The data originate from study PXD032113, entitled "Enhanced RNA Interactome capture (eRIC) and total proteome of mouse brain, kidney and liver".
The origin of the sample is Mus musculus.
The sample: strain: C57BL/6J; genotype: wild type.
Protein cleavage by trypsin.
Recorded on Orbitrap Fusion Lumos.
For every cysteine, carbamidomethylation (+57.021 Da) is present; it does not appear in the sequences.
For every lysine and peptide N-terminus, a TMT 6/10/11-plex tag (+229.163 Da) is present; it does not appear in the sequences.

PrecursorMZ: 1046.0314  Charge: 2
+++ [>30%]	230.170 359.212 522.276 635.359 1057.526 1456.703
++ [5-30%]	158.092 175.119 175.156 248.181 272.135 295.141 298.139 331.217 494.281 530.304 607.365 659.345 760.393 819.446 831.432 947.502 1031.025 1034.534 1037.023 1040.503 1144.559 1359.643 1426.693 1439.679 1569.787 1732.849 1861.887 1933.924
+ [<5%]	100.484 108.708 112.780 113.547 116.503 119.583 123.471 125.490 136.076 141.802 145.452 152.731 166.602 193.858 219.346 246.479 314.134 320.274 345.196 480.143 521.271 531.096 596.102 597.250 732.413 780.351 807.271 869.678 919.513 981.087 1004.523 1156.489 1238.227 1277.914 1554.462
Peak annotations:
522.276 → b2
359.212 → b1
635.359 → b3
1456.703 → y13
230.170 → intact tag
1057.526 → y9
607.365 → a3
494.281 → a2
331.217 → a1
530.304 → y4
1144.559 → y10
1569.787 → y14
831.432 → y7
175.119 → y1
947.502 → b6
1359.643 → y12
1732.849 → y15
1034.534 → b7
298.139 → internal PEA
819.446 → b5
760.393 → y6
272.135 → y2-NH3
158.092 → y1-NH3
659.345 → y5
1439.679 → y13-NH3
1040.503 → y9-NH3
1037.023 → p-H2O^2
732.413 → b4
919.513 → a6
314.134 → internal SPE
136.076 → Imm-Y
Matches:
  EYLPSQSPEATELQNR	0.99
Mods: only the fixed ones
Elemental formula: C87[13C]4H144N23[15N]O32
Precursor mass error: -0.0 ppm
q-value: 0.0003
From protein: Nesprin-2 (Syne2, Q6ZWQ0)
Position in protein: 6604-6619